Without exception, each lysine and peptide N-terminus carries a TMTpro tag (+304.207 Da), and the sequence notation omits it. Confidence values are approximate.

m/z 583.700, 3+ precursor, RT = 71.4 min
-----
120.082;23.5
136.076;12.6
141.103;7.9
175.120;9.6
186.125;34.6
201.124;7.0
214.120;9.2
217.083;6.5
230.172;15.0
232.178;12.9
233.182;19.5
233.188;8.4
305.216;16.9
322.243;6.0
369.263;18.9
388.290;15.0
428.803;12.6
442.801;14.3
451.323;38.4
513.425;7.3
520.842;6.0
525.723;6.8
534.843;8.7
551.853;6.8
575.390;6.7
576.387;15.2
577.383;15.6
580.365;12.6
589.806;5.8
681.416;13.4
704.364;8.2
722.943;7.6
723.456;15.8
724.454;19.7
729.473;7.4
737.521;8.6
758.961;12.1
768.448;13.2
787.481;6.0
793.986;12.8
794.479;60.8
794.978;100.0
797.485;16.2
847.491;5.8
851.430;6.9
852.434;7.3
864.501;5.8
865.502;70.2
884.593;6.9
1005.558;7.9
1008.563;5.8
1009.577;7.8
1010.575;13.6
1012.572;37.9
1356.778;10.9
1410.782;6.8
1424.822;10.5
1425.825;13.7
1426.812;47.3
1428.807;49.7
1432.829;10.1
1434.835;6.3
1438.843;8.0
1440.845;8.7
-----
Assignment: KFPSTEK
Certainty: 0.99
Mods: only the fixed ones | Formula: C62[13C]21H136N12[15N]6O21 | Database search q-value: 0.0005 | Protein: Pleckstrin homology domain-containing family O member 1 (Plekho1, Q9JIY0) | Location: 259-265 | Organism: Mus musculus | Neutral mass: 1748.078 Da | Order not fixed by the main ion series: none
Peaks accounted for: 865.502 [y5], 451.323 [y1], 1012.572 [y6], 120.082 [Imm-F], 369.263 [b1++], 305.216 [intact tag], 442.801 [b2++], 681.416 [y3], 768.448 [y4], 580.365 [y2], 534.843 [b4++], 737.521 [b1], 884.593 [b2], 847.491 [y5-H2O]

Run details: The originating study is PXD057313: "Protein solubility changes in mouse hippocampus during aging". The sample analysed here came from Mus musculus. The sample: run type: fraction series; material: hippocampus; fraction: 20. Digestion was done with trypsin. Note that the data were acquired on Orbitrap Exploris 480 with HCD fragmentation.